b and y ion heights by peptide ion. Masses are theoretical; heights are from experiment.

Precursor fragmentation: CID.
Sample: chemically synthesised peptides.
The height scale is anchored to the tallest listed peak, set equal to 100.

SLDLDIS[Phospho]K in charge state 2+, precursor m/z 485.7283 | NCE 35
147.113(8) y_1
201.123(47) b_2
271.615(3) y_4^2+
314.111(9) y_2
316.150(21) b_3
328.157(4) y_5^2+
385.670(12) y_6^2+
427.195(13) y_3
429.234(26) b_4
442.212(20) y_7^2+
542.222(16) y_4
544.261(9) b_5
655.306(23) y_5
657.345(7) b_6
770.333(100) y_6
824.344(7) b_7
883.417(1) y_7

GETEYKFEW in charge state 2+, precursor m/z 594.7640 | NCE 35
187.071(6) b_2
205.097(44) y_1
288.119(8) b_3
334.140(9) y_2
386.687(1) y_5^2+
417.162(11) b_4
428.198(2) b_7^2+
451.208(2) y_6^2+
481.208(11) y_3
492.719(36) b_8^2+
501.732(72) y_7^2+
566.253(19) y_8^2+
580.225(18) b_5
609.303(19) y_4
708.320(6) b_6
772.366(48) y_5
855.388(19) b_7
901.409(19) y_6
984.431(100) b_8
1002.457(25) y_7

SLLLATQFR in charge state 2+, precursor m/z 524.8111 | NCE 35
175.119(3) y_1
201.123(22) b_2
314.207(53) b_3
322.187(49) y_2
424.753(54) y_7^2+
427.292(41) b_4
450.246(20) y_3
481.295(8) y_8^2+
498.329(44) b_5
551.294(61) y_4
599.376(15) b_6
622.331(100) y_5
727.435(31) b_7
735.415(61) y_6
848.499(37) y_7
874.503(7) b_8

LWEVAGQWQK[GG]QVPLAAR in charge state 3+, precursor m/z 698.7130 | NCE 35
300.171(20) b_2
317.193(2) y_3
429.213(12) b_3
430.277(5) y_4
498.801(16) y_8^2+
527.330(86) y_5
528.282(57) b_4
562.830(1) y_9^2+
599.319(11) b_5
626.398(12) y_6
656.340(19) b_6
670.841(4) b_10^2+
719.899(2) y_11^2+
734.870(14) b_11^2+
748.410(47) y_12^2+
754.457(10) y_7
784.399(100) b_7
833.463(34) y_14^2+
889.473(8) b_14^2+
897.984(78) y_15^2+
924.991(2) b_15^2+
970.478(6) b_8
996.595(2) y_8
1098.537(3) b_9

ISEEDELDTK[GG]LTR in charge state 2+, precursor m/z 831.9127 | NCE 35
276.167(13) y_2
330.166(1) b_3
389.251(27) y_3
424.235(1) y_6^2+
459.209(7) b_4
545.299(2) y_8^2+
574.235(12) b_5
602.812(4) y_9^2+
631.389(33) y_4
667.333(17) y_10^2+
703.278(18) b_6
731.855(23) y_11^2+
732.436(84) y_5
775.371(60) y_12^2+
816.362(14) b_7
847.463(100) y_6
931.389(21) b_8
960.547(66) y_7
1032.437(6) b_9
1089.590(38) y_8
1204.617(37) y_9
1274.575(14) b_10
1333.659(15) y_10
1387.659(12) b_11
1462.702(4) y_11
1488.706(10) b_12
1549.734(2) y_12

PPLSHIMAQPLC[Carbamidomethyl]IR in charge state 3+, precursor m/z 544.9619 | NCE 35
175.119(2) y_1
266.648(1) b_5^2+
288.203(3) y_2
323.190(14) b_6^2+
329.689(31) y_5^2+
388.710(14) b_7^2+
393.718(2) y_6^2+
395.229(1) b_4
424.228(27) b_8^2+
429.237(2) y_7^2+
448.234(8) y_3
488.258(76) b_9^2+
494.757(4) y_8^2+
532.288(13) b_5
536.784(5) b_10^2+
561.318(6) y_4
593.326(1) b_11^2+
645.372(14) b_6
658.370(100) y_5
673.341(2) b_12^2+
719.887(2) y_12^2+
768.413(14) y_13^2+
776.412(8) b_7
786.429(9) y_6
847.449(8) b_8
857.466(11) y_7
975.508(11) b_9
988.507(4) y_8

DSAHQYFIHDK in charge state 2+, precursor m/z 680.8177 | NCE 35
262.140(19) y_2
399.199(37) y_3
411.162(30) b_4
411.711(2) y_6^2+
475.740(1) y_7^2+
512.283(24) y_4
539.221(38) b_5
544.270(100) y_8^2+
550.251(24) b_9^2+
579.788(32) y_9^2+
607.765(61) b_10^2+
623.304(84) y_10^2+
659.351(36) y_5
702.284(23) b_6
822.414(79) y_6
849.353(36) b_7
950.473(62) y_7
962.437(67) b_8
1087.532(13) y_8
1099.496(36) b_9
1158.569(2) y_9
1214.522(16) b_10